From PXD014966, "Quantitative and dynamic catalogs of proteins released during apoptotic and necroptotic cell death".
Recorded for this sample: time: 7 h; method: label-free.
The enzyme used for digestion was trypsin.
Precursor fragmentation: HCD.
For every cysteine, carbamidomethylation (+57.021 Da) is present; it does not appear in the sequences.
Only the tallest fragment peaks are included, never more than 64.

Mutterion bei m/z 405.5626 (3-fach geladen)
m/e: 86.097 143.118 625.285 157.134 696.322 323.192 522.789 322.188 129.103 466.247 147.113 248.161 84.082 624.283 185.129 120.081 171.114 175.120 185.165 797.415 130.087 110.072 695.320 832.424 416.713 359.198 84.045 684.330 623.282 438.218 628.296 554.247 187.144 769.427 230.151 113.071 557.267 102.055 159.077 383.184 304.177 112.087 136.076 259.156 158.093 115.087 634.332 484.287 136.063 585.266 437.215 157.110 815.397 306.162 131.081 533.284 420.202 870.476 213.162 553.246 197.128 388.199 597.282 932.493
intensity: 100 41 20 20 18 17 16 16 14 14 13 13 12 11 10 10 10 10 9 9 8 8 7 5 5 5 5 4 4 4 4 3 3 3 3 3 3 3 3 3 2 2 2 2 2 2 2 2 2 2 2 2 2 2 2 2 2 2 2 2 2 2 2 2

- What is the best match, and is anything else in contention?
  - GLLVDRPSETK [99%]

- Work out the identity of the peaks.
  84.045 = imm E-H2O, 84.082 = imm K-NH3, 86.097 = imm L/I, 102.055 = imm E, 112.087 = imm R-NH3, 129.103 = y1-H2O, 130.087 = y1-NH3, 143.118 = a2, 147.113 = y1, 171.114 = b2, 185.165 = internal LV-CO, 213.162 = internal LV, 230.151 = y2-H2O, 248.161 = y2, 359.198 = y6++, 416.713 = y7++, 466.247 = y8++, 484.287 = internal LVDR, 522.789 = y9++, 815.397 = y7-NH3, 832.424 = y7

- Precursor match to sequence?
  The computed m/z is 405.5628; the error is therefore -0.6 ppm.